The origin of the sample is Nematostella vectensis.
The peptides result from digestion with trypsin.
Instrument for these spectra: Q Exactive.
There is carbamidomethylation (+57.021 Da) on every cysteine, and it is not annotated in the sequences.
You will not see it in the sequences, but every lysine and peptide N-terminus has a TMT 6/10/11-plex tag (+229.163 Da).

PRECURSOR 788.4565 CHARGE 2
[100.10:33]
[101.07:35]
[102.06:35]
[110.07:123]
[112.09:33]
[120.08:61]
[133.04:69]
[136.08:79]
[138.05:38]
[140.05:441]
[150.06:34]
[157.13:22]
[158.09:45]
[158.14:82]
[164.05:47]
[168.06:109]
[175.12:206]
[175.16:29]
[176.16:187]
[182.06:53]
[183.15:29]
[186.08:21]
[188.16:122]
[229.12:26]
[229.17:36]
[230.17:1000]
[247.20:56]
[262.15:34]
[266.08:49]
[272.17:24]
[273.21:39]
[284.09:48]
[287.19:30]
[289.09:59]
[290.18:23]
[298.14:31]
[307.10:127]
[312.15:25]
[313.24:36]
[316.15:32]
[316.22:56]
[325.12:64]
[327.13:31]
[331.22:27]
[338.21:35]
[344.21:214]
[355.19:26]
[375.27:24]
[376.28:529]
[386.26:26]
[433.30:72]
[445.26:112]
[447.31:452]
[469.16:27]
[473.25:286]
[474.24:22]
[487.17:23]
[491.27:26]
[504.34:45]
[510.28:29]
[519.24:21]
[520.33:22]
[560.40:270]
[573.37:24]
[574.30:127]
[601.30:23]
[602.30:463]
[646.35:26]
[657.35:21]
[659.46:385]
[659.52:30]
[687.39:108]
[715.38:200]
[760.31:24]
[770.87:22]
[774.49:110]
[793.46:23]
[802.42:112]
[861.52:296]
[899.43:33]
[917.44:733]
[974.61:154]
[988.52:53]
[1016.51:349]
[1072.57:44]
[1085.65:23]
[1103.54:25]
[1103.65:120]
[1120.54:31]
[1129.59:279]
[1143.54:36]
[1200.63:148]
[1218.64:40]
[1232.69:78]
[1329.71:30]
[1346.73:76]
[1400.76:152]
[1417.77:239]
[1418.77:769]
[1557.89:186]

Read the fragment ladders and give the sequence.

The precursor appears at m/z 788.4565 with charge 2+; its neutral mass is 1574.898 Da.

y series (read from the C-terminus; start 19.018, water plus a proton):
y1 376.28: +357.26 = K(+229.16)
y2 447.31: +71.03 = A
y3 560.40: +113.09 = L/I
y4 659.46: +99.06 = V
y5 774.49: +115.03 = D
y6 861.52: +87.03 = S
y7 974.61: +113.09 = L/I
y8 1103.65: +129.04 = E
y9 1232.69: +129.04 = E
From the last y ion up to MH+: 343.22 = N with the terminal +229.16

b series | from N-terminus | start H+ (1.007):
b1 344.21: +343.20 = N with the terminal +229.16
b2 473.25: +129.04 = E
b3 602.30: +129.05 = E
b4 715.38: +113.08 = L/I
b5 802.42: +87.04 = S
b6 917.44: +115.02 = D
b7 1016.51: +99.07 = V
b8 1129.59: +113.08 = L/I
b9 1200.63: +71.04 = A
The whole peptide (MH+ - H2O) lies 357.27 above the last b ion, matching K(+229.16)

For the matched peptide, NEEISDVIAK, the calculated mass is 1574.892 Da. Telling L from I takes more than these masses.

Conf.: firm
Matched peaks: {"immonium E": 102.06, "tag ion": 230.17, "int. ISD-H2O": 298.14, "int. ISD": 316.15, "a1": 316.22, "b1": 344.21, "y1": 376.28, "a2": 445.26, "y2": 447.31, "b2": 473.25, "y3": 560.40, "a3": 574.30, "b3": 602.30, "y4": 659.46, "a4": 687.39, "b4": 715.38, "y5": 774.49, "b5": 802.42, "y6": 861.52, "b6-H2O": 899.43, "b6": 917.44, "y7": 974.61, "a7": 988.52, "b7": 1016.51, "y8-H2O": 1085.65, "y8": 1103.65, "b8": 1129.59, "b9": 1200.63, "y9": 1232.69}